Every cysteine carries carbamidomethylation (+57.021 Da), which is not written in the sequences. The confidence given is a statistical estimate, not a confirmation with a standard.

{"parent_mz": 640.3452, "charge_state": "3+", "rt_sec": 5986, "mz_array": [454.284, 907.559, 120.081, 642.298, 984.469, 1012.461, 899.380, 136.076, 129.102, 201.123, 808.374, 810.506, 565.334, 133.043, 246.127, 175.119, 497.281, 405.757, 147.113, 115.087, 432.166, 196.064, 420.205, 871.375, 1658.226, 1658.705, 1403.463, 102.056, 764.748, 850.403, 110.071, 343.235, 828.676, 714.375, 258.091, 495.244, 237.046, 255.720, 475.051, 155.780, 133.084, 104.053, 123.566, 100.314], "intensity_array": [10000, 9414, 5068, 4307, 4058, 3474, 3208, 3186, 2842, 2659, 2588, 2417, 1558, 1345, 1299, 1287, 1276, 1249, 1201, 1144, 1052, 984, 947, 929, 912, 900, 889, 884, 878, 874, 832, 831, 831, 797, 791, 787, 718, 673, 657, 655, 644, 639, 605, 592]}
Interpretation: DRCPLPCIPPLVGTPVK
Reliability: probable
Elemental formula: C85H143N23O23S2; Error: -1.6 ppm; Explained intensity: 58%; Backbone bonds with an ion: 7 of 16; Organism: Mus musculus; Precursor neutral mass: 1918.014 Da; Order not shown by the fragments: D1-C3, P4-L5, P6-C7, P10-T14, P15-V16
Fragment matches: 147.113 [y1]; 343.235 [y3]; 810.506 [y8]; 405.757 [y8 2+]; 907.559 [y9]; 454.284 [y9 2+]; 432.166 [b3]; 642.298 [b5]; 899.380 [b7]; 1012.461 [b8]; 129.102 [y1-H2O]; 984.469 [a8]; 258.091 [int(CP)]; 565.334 [int(PPLVGT)]; 133.043 [imm. C(cam)]

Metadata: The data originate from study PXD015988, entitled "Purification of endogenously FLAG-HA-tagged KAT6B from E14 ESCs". The biological source of the sample is Mus musculus. Conditions of this sample: strain: E14 embryonic stem cells; material: nuclear extract; genotype: endogenous N-terminal FLAG-HA-tagged Kat6b; treatment: FLAG affinity purification, bait KAT6B; extract: anti-FLAG pull-down eluate, in-gel trypsin digest. enzyme=trypsin. Fragmentation was carried out by HCD, with Orbitrap Fusion Lumos as the instrument.